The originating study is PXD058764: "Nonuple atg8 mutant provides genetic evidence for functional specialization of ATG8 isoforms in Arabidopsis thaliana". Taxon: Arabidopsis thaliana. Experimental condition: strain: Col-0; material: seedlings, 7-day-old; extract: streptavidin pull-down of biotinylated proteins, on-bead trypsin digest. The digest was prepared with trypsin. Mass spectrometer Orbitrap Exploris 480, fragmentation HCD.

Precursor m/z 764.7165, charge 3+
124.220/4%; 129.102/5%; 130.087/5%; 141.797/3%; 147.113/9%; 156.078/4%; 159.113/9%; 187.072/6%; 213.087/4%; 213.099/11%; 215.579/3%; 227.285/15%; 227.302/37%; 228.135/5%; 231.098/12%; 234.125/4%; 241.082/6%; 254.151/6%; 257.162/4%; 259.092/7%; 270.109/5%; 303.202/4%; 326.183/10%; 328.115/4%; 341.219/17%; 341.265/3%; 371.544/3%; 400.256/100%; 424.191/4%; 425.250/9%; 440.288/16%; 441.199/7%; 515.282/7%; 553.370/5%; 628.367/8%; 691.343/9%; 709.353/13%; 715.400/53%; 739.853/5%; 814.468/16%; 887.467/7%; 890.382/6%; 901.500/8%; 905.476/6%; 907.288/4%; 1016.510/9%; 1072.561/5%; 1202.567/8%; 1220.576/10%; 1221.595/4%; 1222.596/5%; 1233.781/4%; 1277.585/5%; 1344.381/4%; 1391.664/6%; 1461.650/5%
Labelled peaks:
400.256  y4
715.400  y7
814.468  y8
709.353  b6
231.098  a2
1220.576  b11
691.343  b6-H2O
147.113  y1
1016.510  b9-H2O
628.367  y6
1202.567  b11-H2O
901.500  y9
259.092  b2
887.467  b8-H2O
441.199  b4-H2O
515.282  y5
254.151  int. PGV
905.476  b8
241.082  b2-H2O
187.072  int. EG
270.109  int. DPG
129.102  y1-H2O
1072.561  y11
130.087  y1-NH3
1461.650  b14-NH3
213.087  int. DP
328.115  b3-H2O
303.202  y3
Match: EESLLHPVEGEGNSVSIDPGVK
Estimated confidence: 99%
Mods: none; Chemical formula: C98H158N26O37; Monoisotopic mass: 2291.1281 Da; Precursor error: -0.2 ppm; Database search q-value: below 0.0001; Neutral mass: 2291.128 Da; Order taken from the database: S3-H6, P7-V8, E9-E11, G12-N13, G20-V21